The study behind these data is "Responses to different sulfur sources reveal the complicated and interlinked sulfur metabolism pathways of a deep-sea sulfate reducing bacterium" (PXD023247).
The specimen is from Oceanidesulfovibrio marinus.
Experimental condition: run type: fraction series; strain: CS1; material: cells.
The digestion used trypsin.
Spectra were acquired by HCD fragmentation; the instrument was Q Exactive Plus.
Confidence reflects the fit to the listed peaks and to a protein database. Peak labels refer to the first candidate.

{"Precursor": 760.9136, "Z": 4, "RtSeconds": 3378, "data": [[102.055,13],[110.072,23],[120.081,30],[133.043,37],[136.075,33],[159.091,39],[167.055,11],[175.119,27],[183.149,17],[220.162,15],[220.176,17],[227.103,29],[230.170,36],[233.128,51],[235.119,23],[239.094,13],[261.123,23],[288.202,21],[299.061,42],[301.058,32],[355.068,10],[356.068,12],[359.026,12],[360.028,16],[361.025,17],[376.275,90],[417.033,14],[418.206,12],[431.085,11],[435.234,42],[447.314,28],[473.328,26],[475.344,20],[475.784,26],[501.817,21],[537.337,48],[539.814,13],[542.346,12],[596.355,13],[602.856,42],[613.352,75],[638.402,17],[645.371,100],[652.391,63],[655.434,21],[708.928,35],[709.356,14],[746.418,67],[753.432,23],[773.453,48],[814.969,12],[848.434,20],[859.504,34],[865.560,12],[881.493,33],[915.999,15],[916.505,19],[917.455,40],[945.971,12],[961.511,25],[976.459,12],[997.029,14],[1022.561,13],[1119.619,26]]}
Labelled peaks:
ion	m/z
imm. E	102.055
imm. H	110.072
imm. C(cam)	133.043
imm. Y	136.075
y1+	175.119
cleaved tag	230.170
internal PY-CO	233.128
internal PY	261.123
y3-NH3+	418.206
y3+	435.234
b8++	501.817
b9++	537.337
b4+	542.346
b10++	602.856
y5+	645.371
b11++	652.391
b5+	655.434
b12++	708.928
y6+	746.418
b13++	773.453
b14-H2O++	814.969
y7+	859.504
b15++	881.493
b16++	961.511
y8+	1022.561
y9+	1119.619
Putative peptide: (tmt)-AVAALPLHAMVLETDC(cam)PYLTPIPYR [99%]
Modifications: a TMT 6/10/11-plex tag on the N-terminus and carbamidomethylation on C16
Elemental formula: C137[13C]4H223N32[15N]O37S2
Monoisotopic mass: 3039.6129 Da
Error: +4.1 ppm
Bond coverage: 16 of 24
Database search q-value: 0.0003
Observed mass: 3039.625 Da
Order not fixed by the main ion series: A1-A4, P6-H8, T14-D15, P21-I22, P23-Y24